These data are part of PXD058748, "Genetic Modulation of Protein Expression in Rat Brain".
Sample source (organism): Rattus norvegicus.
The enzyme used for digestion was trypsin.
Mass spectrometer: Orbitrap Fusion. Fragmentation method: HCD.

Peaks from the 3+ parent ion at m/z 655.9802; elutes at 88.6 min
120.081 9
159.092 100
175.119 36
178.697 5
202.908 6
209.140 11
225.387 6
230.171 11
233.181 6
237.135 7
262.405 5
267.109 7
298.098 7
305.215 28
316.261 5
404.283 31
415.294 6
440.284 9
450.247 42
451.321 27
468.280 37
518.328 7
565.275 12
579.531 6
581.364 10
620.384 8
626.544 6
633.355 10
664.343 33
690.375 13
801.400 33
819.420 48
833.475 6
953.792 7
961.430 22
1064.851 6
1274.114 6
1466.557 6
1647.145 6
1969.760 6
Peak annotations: y1 +R at 175.119 | y3 +FQ at 450.247 | y4 +D at 565.275 | y5 +V at 664.343 | y6 +H at 801.400 | y7 +C[Carbamidomethyl] at 961.430 | b1 +[TMTpro]-V at 404.283 | b2 +N at 518.328 | b3 +D at 633.355 | b4 +G at 690.375 | b5 +E at 819.420 | internal HV-CO at 209.140 | internal HV at 237.135 | internal C[Carbamidomethyl]H at 298.098 | F immonium at 120.081 | W immonium at 159.092 | tag ion at 305.215
Top candidate: [TMTpro]-VNDGEWC[Carbamidomethyl]HVDFQR [99%]
Mods: a TMTpro tag on the N-terminus and carbamidomethylation on C7; Monoisotopic mass: 1964.9124 Da; Matched intensity: 69%; Bond coverage: 11 of 12; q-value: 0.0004